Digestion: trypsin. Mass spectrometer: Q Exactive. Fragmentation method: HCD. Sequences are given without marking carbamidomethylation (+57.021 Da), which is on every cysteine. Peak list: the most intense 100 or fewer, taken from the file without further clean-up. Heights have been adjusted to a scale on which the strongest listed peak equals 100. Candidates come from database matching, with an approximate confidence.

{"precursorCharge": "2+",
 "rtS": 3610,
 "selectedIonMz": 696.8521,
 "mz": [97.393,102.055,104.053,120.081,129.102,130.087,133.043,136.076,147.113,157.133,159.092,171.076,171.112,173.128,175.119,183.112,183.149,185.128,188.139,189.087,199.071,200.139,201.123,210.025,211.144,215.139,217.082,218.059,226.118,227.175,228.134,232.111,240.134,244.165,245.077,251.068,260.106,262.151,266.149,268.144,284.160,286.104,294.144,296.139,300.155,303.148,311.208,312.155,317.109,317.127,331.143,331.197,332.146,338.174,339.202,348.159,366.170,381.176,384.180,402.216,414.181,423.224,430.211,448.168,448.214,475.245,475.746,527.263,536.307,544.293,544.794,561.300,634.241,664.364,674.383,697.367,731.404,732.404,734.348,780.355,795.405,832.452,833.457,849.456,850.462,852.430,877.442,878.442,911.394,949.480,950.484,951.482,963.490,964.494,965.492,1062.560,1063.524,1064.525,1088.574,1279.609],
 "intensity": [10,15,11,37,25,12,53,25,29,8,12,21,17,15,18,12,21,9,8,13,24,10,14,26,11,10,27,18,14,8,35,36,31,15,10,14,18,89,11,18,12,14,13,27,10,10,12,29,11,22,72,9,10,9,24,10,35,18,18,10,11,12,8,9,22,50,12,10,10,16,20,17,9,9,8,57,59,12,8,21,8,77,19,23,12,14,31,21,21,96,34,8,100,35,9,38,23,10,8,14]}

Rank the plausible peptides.
#1 IGCVMTGLIADSR, probability 99%

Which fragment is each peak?
104.053: imm. M, 133.043: imm. C(cam), 171.112: b2, 175.119: y1, 262.151: y2, 300.155: int IAD, 303.148: a3, 317.127: int GCV, 331.143: b3, 332.146: b3 isotope, 402.216: a4, 430.211: b4, 448.168: int GCVM, 448.214: y4, 561.300: y5, 674.383: y6, 731.404: y7, 732.404: y7 isotope, 832.452: y8, 833.457: y8 isotope, 963.490: y9, 964.494: y9 isotope, 965.492: y9 2nd isotope, 1062.560: y10, 1279.609: y12

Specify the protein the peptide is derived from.
Proteasome subunit alpha type (PLOB_00008711, A0ABN8QN82), residues 76 to 88.